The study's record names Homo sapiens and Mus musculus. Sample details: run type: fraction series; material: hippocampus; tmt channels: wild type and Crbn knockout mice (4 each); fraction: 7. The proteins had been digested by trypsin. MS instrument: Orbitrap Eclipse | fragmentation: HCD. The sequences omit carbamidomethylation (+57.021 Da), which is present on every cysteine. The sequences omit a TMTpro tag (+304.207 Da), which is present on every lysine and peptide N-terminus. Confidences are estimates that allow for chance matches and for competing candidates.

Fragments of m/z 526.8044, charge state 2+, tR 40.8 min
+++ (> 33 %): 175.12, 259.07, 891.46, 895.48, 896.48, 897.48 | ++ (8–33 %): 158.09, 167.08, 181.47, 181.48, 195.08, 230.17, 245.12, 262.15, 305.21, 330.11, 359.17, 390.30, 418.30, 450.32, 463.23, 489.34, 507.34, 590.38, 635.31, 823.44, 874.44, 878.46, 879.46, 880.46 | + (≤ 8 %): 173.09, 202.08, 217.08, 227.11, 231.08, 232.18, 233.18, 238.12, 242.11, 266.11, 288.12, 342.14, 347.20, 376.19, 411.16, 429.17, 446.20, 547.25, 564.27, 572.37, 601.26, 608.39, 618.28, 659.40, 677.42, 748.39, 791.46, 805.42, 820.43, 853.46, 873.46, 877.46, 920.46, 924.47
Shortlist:
1) IATSNSR	99%
Precursor mass error: -0.4 ppm
Share of listed intensity explained: 29%
Cleavages seen: 6 of 6
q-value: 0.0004
Residues the ladder does not order: none
Labelled peaks: 175.12 [y1], 418.30 [b1], 635.31 [y6], 489.34 [b2], 305.21 [tag ion], 158.09 [y1-NH3], 359.17 [y3-NH3], 590.38 [b3], 245.12 [y2-NH3], 262.15 [y2], 390.30 [a1], 463.23 [y4], 547.25 [y5-NH3], 677.42 [b4], 791.46 [b5], 618.28 [y6-NH3], 572.37 [b3-H2O], 376.19 [y3], 564.27 [y5], 659.40 [b4-H2O], 446.20 [y4-NH3]